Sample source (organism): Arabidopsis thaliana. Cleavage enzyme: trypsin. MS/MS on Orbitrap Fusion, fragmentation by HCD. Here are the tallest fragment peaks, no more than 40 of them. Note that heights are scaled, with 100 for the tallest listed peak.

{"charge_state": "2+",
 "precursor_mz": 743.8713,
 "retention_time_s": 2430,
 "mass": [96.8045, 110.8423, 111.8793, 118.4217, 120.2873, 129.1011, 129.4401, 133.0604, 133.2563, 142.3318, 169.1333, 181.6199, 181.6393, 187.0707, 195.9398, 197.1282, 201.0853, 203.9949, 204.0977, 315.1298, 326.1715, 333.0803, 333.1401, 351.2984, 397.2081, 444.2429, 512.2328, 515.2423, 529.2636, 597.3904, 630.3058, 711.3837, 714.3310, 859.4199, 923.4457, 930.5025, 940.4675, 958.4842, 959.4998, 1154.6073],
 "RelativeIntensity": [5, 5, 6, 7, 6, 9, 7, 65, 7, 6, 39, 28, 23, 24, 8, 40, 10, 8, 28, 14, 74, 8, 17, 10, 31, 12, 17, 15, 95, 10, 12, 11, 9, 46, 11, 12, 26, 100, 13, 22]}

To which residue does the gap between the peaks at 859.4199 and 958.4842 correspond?
The step is 99.0643; valine (V) has residue mass 99.0684 and matches it.

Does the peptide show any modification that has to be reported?
No reportable modification.

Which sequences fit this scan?
SKEVDATQVPVEAN
Estimated probability: 0.99

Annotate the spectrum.
133.0604 y1
169.1333 int VP-CO
187.0707 y2-NH3
197.1282 int VP
201.0853 int EA
204.0977 y2
315.1298 y3-H2O
326.1715 int PVE
333.1401 y3
397.2081 int PVEA
444.2429 b4
512.2328 y5-NH3
529.2636 y5
630.3058 b6
714.3310 b7-NH3
859.4199 b8
940.4675 b9-H2O
958.4842 b9
1154.6073 b11